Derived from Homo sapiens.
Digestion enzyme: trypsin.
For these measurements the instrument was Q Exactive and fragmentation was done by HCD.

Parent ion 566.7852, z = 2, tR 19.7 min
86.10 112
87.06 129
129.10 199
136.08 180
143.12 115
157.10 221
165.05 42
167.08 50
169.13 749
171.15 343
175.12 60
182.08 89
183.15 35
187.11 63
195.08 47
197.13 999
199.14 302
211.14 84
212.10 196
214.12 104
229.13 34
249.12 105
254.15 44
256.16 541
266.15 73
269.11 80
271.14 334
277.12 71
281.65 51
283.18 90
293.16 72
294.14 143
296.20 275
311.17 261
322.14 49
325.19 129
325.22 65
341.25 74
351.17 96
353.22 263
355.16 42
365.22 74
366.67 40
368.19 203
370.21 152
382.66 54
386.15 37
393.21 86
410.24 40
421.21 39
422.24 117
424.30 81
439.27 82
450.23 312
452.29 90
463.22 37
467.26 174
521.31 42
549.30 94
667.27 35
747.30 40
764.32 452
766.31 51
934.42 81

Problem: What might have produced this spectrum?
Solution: VVGIPGCQTCR
Reliability: 0.99
Lower-ranked matches: none found

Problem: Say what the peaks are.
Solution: [(86.10, "imm. L/I"), (171.15, "a2"), (175.12, "y1"), (199.14, "b2"), (256.16, "b3"), (325.19, "internal GIPG"), (382.66, "y7²⁺"), (386.15, "internal PGCQ"), (667.27, "y6"), (747.30, "y7-NH3"), (764.32, "y7"), (934.42, "y9")]

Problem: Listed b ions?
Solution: b2 and b3.

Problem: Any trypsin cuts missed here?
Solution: No site was missed.

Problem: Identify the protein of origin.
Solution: Bone marrow proteoglycan (PRG2, P13727), residues 98 to 108.